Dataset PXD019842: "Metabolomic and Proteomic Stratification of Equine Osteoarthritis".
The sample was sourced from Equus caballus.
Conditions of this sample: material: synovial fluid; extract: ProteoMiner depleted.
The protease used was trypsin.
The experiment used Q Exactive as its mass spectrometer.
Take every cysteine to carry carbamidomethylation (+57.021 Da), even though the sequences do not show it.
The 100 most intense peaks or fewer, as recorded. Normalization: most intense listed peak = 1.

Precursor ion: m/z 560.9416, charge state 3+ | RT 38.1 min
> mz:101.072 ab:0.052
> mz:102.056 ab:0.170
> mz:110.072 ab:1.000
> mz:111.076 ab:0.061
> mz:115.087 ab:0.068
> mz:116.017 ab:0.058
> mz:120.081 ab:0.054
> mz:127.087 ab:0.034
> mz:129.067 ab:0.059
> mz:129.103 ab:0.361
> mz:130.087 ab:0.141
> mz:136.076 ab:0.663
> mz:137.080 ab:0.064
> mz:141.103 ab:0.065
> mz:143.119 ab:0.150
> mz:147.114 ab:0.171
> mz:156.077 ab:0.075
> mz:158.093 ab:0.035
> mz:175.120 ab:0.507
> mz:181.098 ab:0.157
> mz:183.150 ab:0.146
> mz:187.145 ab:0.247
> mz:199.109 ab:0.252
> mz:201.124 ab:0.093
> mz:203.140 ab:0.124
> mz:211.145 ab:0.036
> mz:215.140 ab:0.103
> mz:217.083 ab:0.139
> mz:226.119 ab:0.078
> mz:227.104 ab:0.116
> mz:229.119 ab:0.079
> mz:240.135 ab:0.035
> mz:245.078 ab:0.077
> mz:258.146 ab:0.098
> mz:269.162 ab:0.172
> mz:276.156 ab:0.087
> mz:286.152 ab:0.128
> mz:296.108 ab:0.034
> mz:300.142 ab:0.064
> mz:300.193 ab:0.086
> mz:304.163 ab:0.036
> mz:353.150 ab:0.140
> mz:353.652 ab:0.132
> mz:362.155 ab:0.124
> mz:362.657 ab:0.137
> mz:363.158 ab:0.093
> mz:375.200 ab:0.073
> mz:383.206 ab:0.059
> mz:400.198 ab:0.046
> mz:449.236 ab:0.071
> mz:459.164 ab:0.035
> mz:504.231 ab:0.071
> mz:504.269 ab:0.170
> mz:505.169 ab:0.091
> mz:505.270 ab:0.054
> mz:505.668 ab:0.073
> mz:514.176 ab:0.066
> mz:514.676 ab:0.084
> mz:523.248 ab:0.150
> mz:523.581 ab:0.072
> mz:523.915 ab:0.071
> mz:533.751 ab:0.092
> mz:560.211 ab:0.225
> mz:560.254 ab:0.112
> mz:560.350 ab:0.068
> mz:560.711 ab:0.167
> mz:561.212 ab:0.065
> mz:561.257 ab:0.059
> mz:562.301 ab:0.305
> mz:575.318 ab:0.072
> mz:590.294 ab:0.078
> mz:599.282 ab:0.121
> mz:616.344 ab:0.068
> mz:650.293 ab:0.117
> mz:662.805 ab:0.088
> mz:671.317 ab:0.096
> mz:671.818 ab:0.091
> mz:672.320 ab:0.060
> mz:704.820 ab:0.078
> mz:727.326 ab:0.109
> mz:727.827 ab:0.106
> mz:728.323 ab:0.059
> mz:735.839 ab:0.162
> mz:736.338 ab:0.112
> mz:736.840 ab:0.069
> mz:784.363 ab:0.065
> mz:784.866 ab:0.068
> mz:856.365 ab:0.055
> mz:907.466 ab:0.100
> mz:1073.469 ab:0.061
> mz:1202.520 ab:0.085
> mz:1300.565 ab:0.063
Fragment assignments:
- 269.162: y2+
- 383.206: y3+
- 599.282: y5+
- 300.142: y5++
- 856.365: y7+
- 671.317: y11++
- 735.839: y12++
- 784.363: y13++
- 523.248: y13+++
- 211.145: b2+
- 662.805: y11-NH3++
- 727.326: y12-NH3++
- 183.150: a2+
- 102.056: imm E
- 110.072: imm H
- 111.076: imm H 13C
- 523.581: y13+++ 13C
- 523.915: y13+++ 13C2
- 671.818: y11++ 13C
- 672.320: y11++ 13C2
- 727.827: y12-NH3++ 13C
- 728.323: y12-NH3++ 13C2
- 736.338: y12++ 13C
- 736.840: y12++ 13C2
- 784.866: y13++ 13C
Possible peptides: {"LPESERLPCSENHL": "90%"}
Mods: only the fixed ones
Calculated mass: 1679.7937 Da
Precursor mass error: +5.5 ppm
Explained intensity: 29%
From protein: Albumin (ALB, P35747)
Organism: Equus caballus
Measured neutral mass: 1679.803 Da
Peptide ends: one end was not made by the enzyme
Order not fixed by the main ion series: S4-L7, P8-C9, S10-E11, H13-L14